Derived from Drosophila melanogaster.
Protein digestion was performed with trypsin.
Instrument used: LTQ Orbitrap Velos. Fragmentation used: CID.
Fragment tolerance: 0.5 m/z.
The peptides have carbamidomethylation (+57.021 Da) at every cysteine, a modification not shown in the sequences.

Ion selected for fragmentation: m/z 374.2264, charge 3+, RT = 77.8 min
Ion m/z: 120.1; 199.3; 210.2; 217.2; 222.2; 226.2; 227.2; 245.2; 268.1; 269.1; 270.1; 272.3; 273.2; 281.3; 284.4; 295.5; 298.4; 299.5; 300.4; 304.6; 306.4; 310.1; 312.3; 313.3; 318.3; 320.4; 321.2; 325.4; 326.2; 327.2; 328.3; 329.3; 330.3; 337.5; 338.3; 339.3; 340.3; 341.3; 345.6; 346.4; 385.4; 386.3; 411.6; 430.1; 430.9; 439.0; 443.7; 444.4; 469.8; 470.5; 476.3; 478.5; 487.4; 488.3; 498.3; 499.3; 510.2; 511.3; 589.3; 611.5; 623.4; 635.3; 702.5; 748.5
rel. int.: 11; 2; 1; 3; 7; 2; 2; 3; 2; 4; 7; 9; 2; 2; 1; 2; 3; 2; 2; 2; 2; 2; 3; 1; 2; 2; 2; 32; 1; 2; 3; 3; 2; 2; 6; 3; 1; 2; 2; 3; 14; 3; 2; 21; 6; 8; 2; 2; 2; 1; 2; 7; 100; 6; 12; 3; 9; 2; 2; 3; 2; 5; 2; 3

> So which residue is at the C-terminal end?
Arginine, symbol R.

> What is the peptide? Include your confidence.
FPQHLLLPR
Chance of being right: 0.99

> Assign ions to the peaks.
272.3: y2; 385.4: y3; 498.3: y4; 611.5: y5; 748.5: y6; 439.0: y7²⁺; 487.4: y8²⁺; 325.4: y8³⁺; 245.2: b2; 510.2: b4; 312.3: b5²⁺; 227.2: b2-H2O; 217.2: a2; 120.1: Imm-F; 386.3: y3 M+1; 499.3: y4 M+1; 511.3: b4 M+1